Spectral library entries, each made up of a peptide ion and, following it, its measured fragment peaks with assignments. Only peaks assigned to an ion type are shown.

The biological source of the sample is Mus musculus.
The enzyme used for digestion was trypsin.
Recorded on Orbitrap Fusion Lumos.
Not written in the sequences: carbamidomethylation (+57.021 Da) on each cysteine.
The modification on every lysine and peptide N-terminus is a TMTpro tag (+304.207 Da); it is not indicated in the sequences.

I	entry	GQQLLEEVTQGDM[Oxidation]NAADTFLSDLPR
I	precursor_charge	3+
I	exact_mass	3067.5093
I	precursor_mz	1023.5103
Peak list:
120.081 ... 56 = imm F
175.119 ... 53 = y1
201.123 ... 20 = int VT
255.145 ... 17 = y2-NH3
272.171 ... 57 = y2
301.114 ... 18 = int QGD
305.214 ... 58 = whole tag
385.256 ... 70 = y3
490.293 ... 21 = b2
587.314 ... 21 = y5
618.352 ... 100 = b3
700.400 ... 19 = y6
731.437 ... 87 = b4
844.521 ... 42 = b5
847.463 ... 25 = y7
948.514 ... 36 = y8
973.562 ... 44 = b6
1063.538 ... 18 = y9
1102.603 ... 38 = b7
1134.576 ... 19 = y10
1201.677 ... 31 = b8
Certainty: confident, 99%